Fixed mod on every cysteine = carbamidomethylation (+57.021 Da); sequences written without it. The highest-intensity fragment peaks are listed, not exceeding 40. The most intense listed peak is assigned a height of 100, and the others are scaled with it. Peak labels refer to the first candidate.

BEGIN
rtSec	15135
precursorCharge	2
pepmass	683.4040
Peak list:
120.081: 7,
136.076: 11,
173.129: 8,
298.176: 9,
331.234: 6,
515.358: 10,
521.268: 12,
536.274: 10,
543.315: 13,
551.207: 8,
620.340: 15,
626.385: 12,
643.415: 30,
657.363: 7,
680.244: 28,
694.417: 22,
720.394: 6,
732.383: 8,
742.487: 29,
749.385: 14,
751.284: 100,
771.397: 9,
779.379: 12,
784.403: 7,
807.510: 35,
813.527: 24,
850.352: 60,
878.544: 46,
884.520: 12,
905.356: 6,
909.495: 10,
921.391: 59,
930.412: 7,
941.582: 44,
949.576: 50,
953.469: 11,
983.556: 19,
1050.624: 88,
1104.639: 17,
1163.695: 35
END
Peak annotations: imm Y (136.076), b3-H2O (298.176), y3 (331.234), y6 (694.417), y7 (807.510), y8 (878.544), y9 (949.576), y10 (1050.624), y11 (1163.695)
Peptide: TTLTAAITYVLAK
P(correct): 0.99
Next best: none
PTMs: none; Formula: C63H108N14O19; Mass error: +1.4 ppm; Bonds covered: 7 of 12; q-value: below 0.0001

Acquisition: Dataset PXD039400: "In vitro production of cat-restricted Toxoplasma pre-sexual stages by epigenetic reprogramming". Organisms in this study: Homo sapiens and Toxoplasma gondii RH. Sample conditions: strain: RH AP2XII-1 mAID / AP2XI-2 mAID; material: infected human foreskin fibroblast cells; genotype: AP2XII-1 and AP2XI-2 conditional double knockdown (auxin-inducible degron); treatment: indole-3-acetic acid (AP2 depletion); time: 48 h; medium: DMEM with 10% fetal bovine serum. Digestion was done with trypsin. Instrument of acquisition: Q Exactive HF.